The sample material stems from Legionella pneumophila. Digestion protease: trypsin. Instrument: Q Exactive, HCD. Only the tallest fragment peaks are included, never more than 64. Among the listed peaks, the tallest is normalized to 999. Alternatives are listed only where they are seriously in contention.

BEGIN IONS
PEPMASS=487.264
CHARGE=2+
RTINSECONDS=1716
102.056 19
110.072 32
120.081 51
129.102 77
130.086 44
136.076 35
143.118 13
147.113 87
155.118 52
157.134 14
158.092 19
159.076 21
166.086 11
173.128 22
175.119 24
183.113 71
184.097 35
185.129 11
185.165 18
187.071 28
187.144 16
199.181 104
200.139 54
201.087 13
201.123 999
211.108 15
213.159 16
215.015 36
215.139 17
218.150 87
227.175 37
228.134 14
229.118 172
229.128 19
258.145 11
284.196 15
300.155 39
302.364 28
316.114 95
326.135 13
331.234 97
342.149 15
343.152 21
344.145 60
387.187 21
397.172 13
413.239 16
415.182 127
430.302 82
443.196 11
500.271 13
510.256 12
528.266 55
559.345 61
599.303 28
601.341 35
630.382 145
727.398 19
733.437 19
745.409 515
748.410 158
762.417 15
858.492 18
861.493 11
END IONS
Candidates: {"N[Deamidated]LDAEVLAK": "99%"}
Modified residues: deamidation on N1
Molecular formula: C42H72N10O16
Theoretical neutral mass: 972.5128 Da
Matched intensity: 74%
Backbone bonds with an ion: 8 of 8
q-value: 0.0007
Observed mass: 972.513 Da
Fragment assignments: 201.123 [a(2)] | 745.409 [y(7)] | 229.118 [b(2)] | 630.382 [y(6)] | 415.182 [b(4)] | 331.234 [y(3)] | 316.114 [DAE internal] | 218.150 [y(2)] | 147.113 [y(1)] | 430.302 [y(4)] | 129.102 [y(1)-H2O] | 559.345 [y(5)] | 344.145 [b(3)] | 200.139 [y(2)-H2O] | 130.086 [y(1)-NH3] | 300.155 [LDA internal] | 187.071 [DA internal] | 387.187 [a(4)] | 159.076 [DA-CO internal] | 727.398 [y(7)-H2O] | 102.056 [imm E] | 858.492 [y(8)] | 185.165 [VL-CO internal] | 213.159 [VL internal] | 413.239 [AEVL internal] | 211.108 [b(2)-H2O] | 284.196 [VLA internal] | 157.134 [LA-CO internal] | 201.087 [AE internal] | 326.135 [b(3)-H2O] | 397.172 [b(4)-H2O] | 185.129 [LA internal]